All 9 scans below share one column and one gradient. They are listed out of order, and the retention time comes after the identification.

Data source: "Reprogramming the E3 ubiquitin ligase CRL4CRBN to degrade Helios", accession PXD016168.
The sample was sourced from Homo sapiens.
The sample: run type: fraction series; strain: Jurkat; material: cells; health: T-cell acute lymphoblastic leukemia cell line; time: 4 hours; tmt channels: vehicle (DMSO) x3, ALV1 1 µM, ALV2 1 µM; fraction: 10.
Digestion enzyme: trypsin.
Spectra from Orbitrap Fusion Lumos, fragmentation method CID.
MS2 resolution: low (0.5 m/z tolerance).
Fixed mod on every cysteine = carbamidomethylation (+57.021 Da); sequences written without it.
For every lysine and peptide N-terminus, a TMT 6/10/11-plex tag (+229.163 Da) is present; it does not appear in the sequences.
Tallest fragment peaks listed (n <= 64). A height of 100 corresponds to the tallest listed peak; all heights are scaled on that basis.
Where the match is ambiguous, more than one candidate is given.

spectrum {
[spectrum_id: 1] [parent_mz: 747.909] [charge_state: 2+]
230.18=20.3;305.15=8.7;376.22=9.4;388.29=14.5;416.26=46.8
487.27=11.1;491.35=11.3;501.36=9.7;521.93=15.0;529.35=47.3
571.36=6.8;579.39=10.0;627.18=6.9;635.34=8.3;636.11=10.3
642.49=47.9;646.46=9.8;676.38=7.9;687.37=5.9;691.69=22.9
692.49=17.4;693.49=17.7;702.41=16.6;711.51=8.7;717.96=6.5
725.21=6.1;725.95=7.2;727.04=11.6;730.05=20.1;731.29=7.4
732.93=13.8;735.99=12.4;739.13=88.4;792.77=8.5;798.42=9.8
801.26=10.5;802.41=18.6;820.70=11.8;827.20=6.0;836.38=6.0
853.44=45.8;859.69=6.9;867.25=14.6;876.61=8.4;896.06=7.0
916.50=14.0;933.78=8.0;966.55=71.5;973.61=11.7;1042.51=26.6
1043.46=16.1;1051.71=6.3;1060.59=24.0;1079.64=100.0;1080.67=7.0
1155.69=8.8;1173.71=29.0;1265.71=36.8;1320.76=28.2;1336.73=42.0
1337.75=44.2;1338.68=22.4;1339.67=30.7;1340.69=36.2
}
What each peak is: 579.39 y5, 693.49 y6, 853.44 y7, 966.55 y8, 1079.64 y9, 416.26 b1, 529.35 b2, 642.49 b3, 802.41 b4, 916.50 b5, 973.61 b6, 1060.59 b7, 1173.71 b8, 1320.76 b9, 305.15 y2-NH3, 676.38 y6-NH3, 836.38 y7-NH3, 1042.51 b7-H2O, 1155.69 b8-H2O, 388.29 a1, 501.36 a2, 739.13 prec-H2O^2, 1043.46 b7-H2O iso1, 1080.67 y9 iso1
Best candidate: WLLCNGSLFR
Confidence: 99%
tR = 185.0 min

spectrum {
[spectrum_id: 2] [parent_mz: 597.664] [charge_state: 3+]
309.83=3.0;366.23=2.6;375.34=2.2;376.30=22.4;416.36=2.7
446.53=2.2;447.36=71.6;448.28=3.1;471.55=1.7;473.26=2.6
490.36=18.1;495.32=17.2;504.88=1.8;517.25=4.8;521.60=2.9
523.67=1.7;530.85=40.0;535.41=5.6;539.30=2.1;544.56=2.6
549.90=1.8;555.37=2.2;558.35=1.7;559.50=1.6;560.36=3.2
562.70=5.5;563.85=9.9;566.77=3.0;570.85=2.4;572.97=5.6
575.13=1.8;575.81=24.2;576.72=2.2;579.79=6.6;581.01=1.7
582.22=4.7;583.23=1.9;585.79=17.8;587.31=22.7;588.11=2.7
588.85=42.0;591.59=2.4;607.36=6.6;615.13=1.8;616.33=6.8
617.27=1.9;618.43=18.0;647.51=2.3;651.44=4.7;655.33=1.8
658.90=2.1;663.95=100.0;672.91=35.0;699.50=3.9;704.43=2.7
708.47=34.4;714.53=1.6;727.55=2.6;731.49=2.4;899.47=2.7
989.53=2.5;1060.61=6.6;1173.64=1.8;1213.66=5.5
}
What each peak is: 376.30 y1, 490.36 y2, 618.43 y3, 309.83 y3^2, 731.49 y4, 366.23 y4^2, 588.85 y8^2, 416.36 b2, 517.25 b3, 727.55 b5, 989.53 b7, 495.32 b7^2, 1060.61 b8, 530.85 b8^2, 1173.64 b9, 587.31 b9^2, 651.44 b10^2, 708.47 b11^2
Best candidate: GETPLDM[Oxidation]ALQNK
Confidence: 99%
tR = 93.9 min

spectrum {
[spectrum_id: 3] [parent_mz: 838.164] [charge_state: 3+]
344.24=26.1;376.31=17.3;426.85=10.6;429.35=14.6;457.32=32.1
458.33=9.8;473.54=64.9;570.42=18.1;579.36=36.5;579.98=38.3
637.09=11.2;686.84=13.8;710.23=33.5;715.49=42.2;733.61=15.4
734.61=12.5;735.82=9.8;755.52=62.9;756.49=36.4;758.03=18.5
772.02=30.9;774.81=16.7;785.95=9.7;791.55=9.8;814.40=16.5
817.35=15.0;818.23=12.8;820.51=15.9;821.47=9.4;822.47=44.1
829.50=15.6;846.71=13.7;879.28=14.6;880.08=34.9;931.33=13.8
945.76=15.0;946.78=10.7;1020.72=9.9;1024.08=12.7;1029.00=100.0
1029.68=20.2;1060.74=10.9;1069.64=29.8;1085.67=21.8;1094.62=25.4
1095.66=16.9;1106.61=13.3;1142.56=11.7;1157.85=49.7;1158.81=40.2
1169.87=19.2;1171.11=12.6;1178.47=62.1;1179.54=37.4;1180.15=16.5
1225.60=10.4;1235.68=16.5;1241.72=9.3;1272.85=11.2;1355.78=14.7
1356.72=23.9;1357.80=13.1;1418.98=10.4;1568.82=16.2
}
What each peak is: 376.31 y1, 733.61 y2, 846.71 y3, 945.76 y4, 473.54 y4^2, 1060.74 y5, 1157.85 y6, 579.36 y6^2, 1418.98 y8, 710.23 y8^2, 774.81 y9^2, 1029.00 y14^2, 344.24 b1, 457.32 b2, 755.52 b5, 1094.62 b8, 1241.72 b9, 1355.78 b10, 715.49 y2-H2O, 429.35 a2, 458.33 b2 iso1, 756.49 b5 iso1, 946.78 y4 iso1, 1095.66 b8 iso1, 1158.81 y6 iso1
Best candidate: NLPSNPLEFNPDVLKK
Confidence: 99%
tR = 177.2 min

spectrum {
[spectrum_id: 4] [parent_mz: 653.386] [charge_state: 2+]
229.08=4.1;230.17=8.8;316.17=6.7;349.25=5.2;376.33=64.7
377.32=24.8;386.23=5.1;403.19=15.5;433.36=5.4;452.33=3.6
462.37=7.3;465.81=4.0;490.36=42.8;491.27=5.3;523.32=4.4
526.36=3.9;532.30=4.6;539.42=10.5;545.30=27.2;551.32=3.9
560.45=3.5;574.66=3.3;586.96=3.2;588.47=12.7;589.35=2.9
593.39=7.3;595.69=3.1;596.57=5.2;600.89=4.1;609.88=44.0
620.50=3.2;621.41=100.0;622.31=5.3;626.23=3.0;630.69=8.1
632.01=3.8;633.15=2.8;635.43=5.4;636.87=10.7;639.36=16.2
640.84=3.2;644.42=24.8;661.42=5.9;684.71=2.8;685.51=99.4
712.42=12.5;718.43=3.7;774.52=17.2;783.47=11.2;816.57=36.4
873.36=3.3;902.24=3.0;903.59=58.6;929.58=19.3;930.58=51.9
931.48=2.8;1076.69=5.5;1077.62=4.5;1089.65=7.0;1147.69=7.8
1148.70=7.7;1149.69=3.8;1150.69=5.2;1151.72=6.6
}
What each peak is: 376.33 y1, 588.47 y3, 685.51 y4, 816.57 y5, 929.58 y6, 377.32 b1, 490.36 b2, 621.41 b3, 718.43 b4, 930.58 b6, 349.25 a1, 462.37 a2, 593.39 a3, 644.42 prec-H2O^2, 589.35 y3 iso1, 622.31 b3 iso1, 931.48 b6 iso1
Best candidate: FIMPPDK
Confidence: 99%
tR = 109.6 min

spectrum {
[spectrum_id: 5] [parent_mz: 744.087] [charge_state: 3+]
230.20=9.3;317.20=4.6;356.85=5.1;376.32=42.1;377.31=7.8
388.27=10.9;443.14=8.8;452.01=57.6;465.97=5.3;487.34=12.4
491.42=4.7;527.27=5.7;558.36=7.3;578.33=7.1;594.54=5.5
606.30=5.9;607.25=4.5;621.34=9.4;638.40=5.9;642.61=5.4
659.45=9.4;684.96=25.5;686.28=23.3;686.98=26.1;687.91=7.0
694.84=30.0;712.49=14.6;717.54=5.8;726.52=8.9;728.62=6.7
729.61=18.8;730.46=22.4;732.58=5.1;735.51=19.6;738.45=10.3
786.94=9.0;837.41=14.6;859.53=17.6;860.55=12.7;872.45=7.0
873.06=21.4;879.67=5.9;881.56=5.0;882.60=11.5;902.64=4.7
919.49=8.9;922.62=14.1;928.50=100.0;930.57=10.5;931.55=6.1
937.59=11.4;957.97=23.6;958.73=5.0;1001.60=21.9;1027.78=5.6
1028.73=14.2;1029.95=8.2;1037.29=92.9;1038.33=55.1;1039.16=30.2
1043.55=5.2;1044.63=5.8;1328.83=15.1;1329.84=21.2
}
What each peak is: 376.32 y1, 491.42 y2, 578.33 y3, 902.64 y6, 452.01 y6^2, 594.54 y9^2, 686.28 y11^2, 837.41 y14^2, 872.45 y15^2, 957.97 y17^2, 317.20 b1, 388.27 b2, 487.34 b3, 558.36 b4, 659.45 b5, 730.46 b6, 859.53 b7, 930.57 b8, 1043.55 b9, 1328.83 b12, 712.49 b6-H2O, 738.45 prec-H2O^3, 377.31 y1 iso1, 931.55 b8 iso1
Best candidate: SAVATAEALGLDRPASDK
Confidence: 99%
tR = 95.3 min

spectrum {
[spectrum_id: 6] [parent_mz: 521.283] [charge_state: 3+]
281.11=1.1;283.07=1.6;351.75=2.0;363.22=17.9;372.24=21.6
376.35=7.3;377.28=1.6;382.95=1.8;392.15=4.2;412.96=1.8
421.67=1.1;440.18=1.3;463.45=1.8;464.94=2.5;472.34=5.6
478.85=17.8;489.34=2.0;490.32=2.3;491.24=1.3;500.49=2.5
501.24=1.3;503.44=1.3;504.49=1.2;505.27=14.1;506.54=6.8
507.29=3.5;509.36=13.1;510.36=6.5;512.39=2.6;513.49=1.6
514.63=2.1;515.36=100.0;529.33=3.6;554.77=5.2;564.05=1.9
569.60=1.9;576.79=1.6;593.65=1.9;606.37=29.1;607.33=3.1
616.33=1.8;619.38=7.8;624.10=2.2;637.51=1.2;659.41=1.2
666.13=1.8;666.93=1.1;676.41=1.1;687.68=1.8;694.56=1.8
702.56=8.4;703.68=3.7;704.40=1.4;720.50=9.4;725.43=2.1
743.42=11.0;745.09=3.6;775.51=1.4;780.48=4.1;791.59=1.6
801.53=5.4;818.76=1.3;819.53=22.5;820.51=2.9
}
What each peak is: 392.15 y3, 505.27 y4, 606.37 y5, 743.42 y6, 372.24 y6^2, 490.32 b2, 619.38 b3, 720.50 b4, 819.53 b5, 478.85 b6^2, 529.33 b7^2, 725.43 y6-H2O, 363.22 y6-H2O^2, 801.53 b5-H2O, 515.36 prec-H2O^3, 607.33 y5 iso1, 820.51 b5 iso1
Best candidate: FLETVHTLCGR
Confidence: 99%
tR = 85.6 min

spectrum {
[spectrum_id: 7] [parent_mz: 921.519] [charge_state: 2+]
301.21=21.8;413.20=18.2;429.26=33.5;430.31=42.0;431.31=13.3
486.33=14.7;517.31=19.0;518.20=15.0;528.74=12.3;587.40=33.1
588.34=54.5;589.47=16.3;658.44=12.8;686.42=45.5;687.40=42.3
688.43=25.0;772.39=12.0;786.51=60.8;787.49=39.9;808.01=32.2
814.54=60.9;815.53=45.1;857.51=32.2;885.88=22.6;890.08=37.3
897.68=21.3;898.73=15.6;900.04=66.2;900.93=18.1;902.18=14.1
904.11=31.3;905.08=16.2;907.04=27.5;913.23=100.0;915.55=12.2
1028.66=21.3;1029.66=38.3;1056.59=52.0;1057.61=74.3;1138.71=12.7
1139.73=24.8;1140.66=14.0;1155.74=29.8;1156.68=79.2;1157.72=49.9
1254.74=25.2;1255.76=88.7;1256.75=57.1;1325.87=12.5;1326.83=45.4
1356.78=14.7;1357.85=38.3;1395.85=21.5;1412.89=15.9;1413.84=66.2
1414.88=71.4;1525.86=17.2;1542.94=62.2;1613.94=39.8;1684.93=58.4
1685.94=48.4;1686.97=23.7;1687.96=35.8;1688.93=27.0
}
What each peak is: 430.31 y4, 517.31 y5, 588.34 y6, 786.51 y8, 915.55 y9, 1028.66 y10, 1156.68 y11, 1255.76 y12, 1356.78 y13, 1413.84 y14, 301.21 b1, 429.26 b2, 486.33 b3, 587.40 b4, 686.42 b5, 814.54 b6, 1056.59 b8, 1155.74 b9, 1254.74 b10, 1325.87 b11, 1412.89 b12, 413.20 y4-NH3, 1139.73 y11-NH3, 658.44 a5, 1138.71 b9-NH3 or y11-H2O, 1395.85 b12-NH3 or y14-H2O, 431.31 y4 iso1, 589.47 y6 iso1, 787.49 y8 iso1, 1140.66 y11-NH3 iso1, 1157.72 y11 iso1, 1256.75 y12 iso1, 1414.88 y14 iso1
Best candidate: AQGTVQLEVVASPASR
Confidence: 99%
tR = 75.9 min

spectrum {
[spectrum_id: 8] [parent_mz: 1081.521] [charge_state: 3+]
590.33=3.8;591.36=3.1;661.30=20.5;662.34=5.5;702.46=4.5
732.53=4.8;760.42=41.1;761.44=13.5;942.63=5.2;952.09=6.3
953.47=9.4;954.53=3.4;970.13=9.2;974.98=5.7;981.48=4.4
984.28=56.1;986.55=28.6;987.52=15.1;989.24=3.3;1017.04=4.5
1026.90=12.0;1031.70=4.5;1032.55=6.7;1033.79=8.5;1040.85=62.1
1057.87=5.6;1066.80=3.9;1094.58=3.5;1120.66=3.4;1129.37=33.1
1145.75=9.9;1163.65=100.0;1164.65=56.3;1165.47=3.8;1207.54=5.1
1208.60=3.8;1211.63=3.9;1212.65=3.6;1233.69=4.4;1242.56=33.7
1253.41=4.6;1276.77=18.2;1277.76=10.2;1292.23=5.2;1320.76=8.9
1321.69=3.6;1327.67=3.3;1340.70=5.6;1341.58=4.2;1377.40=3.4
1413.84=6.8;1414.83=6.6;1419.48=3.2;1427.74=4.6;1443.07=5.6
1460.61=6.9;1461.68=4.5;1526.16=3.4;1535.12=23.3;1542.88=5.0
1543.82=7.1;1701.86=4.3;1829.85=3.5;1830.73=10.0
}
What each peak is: 953.47 y8, 1163.65 y10, 1276.77 y11, 1413.84 y12, 1542.88 y13, 952.09 y17^2, 1129.37 y20^2, 1242.56 y22^2, 590.33 b3, 661.30 b4, 760.42 b5, 986.55 b7, 1211.63 b9, 1340.70 b10, 1829.85 b15, 984.28 b16^2, 1040.85 b17^2, 1145.75 b19^2, 1377.40 b23^2, 1535.12 b26^2, 974.98 b16-H2O^2, 662.34 b4 iso1, 761.44 b5 iso1, 954.53 y8 iso1, 987.52 b7 iso1, 1164.65 y10 iso1, 1212.65 b9 iso1, 1277.76 y11 iso1, 1341.58 b10 iso1, 1414.83 y12 iso1
Best candidate: EACAVPEPQESGSEEHLPLSQFTTVDR
Confidence: 99%
tR = 115.9 min

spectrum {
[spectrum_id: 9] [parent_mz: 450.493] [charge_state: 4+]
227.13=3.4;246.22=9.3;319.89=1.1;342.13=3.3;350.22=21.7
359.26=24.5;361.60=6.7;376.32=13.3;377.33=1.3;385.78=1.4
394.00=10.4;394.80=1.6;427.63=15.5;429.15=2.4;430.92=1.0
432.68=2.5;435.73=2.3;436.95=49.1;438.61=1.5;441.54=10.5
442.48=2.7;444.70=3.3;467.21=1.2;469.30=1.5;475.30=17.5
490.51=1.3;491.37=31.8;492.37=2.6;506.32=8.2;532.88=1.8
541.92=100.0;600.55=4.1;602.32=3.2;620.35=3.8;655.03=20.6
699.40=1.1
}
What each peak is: 376.32 y1, 491.37 y2, 246.22 y2^2, 441.54 b5^2, 541.92 b7^2, 655.03 b9^2, 436.95 b9^3, 475.30 b10^3, 602.32 y3-H2O, 359.26 y1-NH3 or y4^2, 506.32 b6^2 or b2-NH3, 377.33 y1 iso1, 492.37 y2 iso1
Best candidate: HRDPFEAPEDK
Confidence: 99%
tR = 25.1 min